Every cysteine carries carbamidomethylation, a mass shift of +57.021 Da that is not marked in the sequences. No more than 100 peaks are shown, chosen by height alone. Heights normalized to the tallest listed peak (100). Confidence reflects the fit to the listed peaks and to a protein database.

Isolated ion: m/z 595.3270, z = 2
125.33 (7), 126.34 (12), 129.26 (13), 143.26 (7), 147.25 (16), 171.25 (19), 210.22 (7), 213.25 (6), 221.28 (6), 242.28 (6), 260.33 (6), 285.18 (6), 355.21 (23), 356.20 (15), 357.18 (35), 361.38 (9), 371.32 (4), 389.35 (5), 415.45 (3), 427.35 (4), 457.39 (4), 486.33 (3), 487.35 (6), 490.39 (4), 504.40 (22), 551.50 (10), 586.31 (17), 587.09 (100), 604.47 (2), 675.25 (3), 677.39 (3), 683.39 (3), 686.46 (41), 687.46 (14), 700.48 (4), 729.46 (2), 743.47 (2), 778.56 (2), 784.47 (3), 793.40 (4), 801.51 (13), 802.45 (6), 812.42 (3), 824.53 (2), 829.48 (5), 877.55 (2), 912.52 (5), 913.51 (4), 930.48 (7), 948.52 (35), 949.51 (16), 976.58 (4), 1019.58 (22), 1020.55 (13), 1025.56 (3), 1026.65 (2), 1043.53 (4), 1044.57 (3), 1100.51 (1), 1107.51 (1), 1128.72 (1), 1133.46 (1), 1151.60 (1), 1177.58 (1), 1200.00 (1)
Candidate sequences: {"[Acetyl]-KAFDPVETIK": "high"}
Mods: acetylation on the N-terminus
Formula: C55H88N12O17
Calculated monoisotopic mass: 1188.6390 Da
Mass error: +0.3 ppm
Backbone bonds with an ion: 8 of 9
Labelled peaks:
y_1-H2O: 129.26
a_1: 143.26
y_1: 147.25
b_1: 171.25
y_2: 260.33
y_3 or a_3: 361.38
b_3-H2O: 371.32
b_3: 389.35
b_4-H2O: 486.33
b_4-NH3: 487.35
y_4: 490.39
b_4: 504.40
precursor-H2O 2+: 586.31
b_6-NH3: 683.39
y_6: 686.46
y_6 13C: 687.46
b_6: 700.48
y_7-NH3: 784.47
y_7: 801.51
y_7 13C: 802.45
b_7-NH3: 812.42
b_7: 829.48
b_8-H2O: 912.52
b_8: 930.48
y_8: 948.52
y_8 13C: 949.51
y_9: 1019.58
y_9 13C: 1020.55
b_9-H2O: 1025.56
b_9: 1043.53
b_9 13C: 1044.57

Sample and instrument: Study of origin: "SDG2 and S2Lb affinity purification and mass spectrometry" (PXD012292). The sample material stems from Arabidopsis thaliana. Sample conditions: material: seedlings; time: 10 days old. The proteins had been digested by trypsin. Run on Orbitrap Fusion. MS2 resolution: low (0.5 m/z tolerance).